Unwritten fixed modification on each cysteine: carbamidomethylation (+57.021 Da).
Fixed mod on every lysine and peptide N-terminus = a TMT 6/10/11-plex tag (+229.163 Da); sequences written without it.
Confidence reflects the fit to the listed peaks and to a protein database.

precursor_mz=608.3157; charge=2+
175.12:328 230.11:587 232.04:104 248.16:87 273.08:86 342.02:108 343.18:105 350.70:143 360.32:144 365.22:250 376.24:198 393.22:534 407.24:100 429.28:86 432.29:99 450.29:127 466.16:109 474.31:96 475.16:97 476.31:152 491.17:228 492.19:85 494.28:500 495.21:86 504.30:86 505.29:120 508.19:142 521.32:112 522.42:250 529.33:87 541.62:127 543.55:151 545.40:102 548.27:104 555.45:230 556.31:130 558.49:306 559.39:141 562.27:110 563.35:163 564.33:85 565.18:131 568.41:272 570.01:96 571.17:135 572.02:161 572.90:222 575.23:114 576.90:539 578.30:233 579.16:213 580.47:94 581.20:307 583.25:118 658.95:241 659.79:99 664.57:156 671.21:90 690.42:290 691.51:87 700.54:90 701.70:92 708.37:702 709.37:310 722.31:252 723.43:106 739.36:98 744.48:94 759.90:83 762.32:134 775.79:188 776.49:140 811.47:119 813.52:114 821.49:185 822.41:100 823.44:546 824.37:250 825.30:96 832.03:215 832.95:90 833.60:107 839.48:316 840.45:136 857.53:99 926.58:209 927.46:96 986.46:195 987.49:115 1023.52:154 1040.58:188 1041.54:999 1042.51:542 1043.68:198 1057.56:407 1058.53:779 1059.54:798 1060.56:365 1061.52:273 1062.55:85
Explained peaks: 175.12 (y(1) +R); 508.19 (y(4) +MSD); 722.31 (y(6) +LT); 823.44 (y(7) +T); 393.22 (b(1) +Y); 494.28 (b(2) +T); 708.37 (b(4) +LT); 839.48 (b(5) +M); 926.58 (b(6) +S); 1041.54 (b(7) +D); 273.08 (y(2)-NH3); 491.17 (y(4)-NH3); 476.31 (b(2)-H2O); 690.42 (b(4)-H2O); 1023.52 (b(7)-H2O); 365.22 (a(1)); 492.19 (y(4)-NH3 13C); 495.21 (b(2) 13C); 691.51 (b(4)-H2O 13C); 709.37 (b(4) 13C); 723.43 (y(6) 13C); 824.37 (y(7) 13C); 840.45 (b(5) 13C); 927.46 (b(6) 13C); 1042.51 (b(7) 13C)
Leading candidate: YTLTMSDR
Estimated confidence: almost certain, 99%
Mods: only the fixed ones; Error: +0.0 ppm; Share of listed intensity explained: 36%; Cleavages seen: 6 of 7; Protein's organism: Pelagomonas calceolata; Measured neutral mass: 1214.617 Da; Order not fixed by the main ion series: L3-T4

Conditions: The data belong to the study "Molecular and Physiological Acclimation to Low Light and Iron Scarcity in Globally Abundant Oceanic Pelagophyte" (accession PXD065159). Sampled organism(s): Pelagomonas calceolata. Sample details: strain: CCMP1756; material: cells; medium: Aquil synthetic seawater; mixed conditions: iron replete, deplete and resupply at high and low light, day and night, plus pooled reference; fraction: 9. The protease used was trypsin. Recorded with CID fragmentation (instrument: LTQ Orbitrap Velos). Fragments were measured at unit resolution, so match them within 0.5 m/z.